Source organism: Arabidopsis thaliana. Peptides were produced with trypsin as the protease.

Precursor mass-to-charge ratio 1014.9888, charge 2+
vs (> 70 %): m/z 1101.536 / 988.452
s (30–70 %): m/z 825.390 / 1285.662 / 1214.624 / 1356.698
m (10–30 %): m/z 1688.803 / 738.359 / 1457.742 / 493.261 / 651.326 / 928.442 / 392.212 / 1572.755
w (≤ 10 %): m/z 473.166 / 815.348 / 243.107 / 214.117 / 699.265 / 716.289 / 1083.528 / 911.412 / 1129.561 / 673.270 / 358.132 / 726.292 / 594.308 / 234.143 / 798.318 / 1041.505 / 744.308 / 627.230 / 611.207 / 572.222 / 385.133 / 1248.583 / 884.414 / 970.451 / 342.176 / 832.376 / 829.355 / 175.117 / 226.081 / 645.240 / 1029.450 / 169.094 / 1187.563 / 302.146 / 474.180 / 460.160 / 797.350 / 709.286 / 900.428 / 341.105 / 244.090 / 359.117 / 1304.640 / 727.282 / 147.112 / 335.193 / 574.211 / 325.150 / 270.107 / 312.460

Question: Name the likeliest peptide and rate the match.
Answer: VNQDDTAALLYSSGTTGTSK
Probability: 0.99

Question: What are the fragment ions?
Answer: y1 147.112 | b2 214.117 | y2 234.143 | NQ internal 243.107 | QD internal 244.090 | b3-NH3 325.150 | y3 335.193 | b3 342.176 | NQD internal 358.132 | QDD internal 359.117 | y4 392.212 | y5 493.261 | b5 572.222 | y6 594.308 | y7 651.326 | b6 673.270 | b7-H2O 726.292 | b7-NH3 727.282 | y8 738.359 | b7 744.308 | b8-H2O 797.350 | b8-NH3 798.318 | b8 815.348 | y9 825.390 | b9-NH3 911.412 | b9 928.442 | y10-H2O 970.451 | y10 988.452 | b10 1041.505 | y11-H2O 1083.528 | y11 1101.536 | b11-NH3 1187.563 | y12 1214.624 | y13 1285.662 | y14 1356.698 | y15 1457.742 | y16 1572.755

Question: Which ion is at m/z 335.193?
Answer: m/z 335.193 represents y3, namely the last 3 residues (TSK), charge 1+.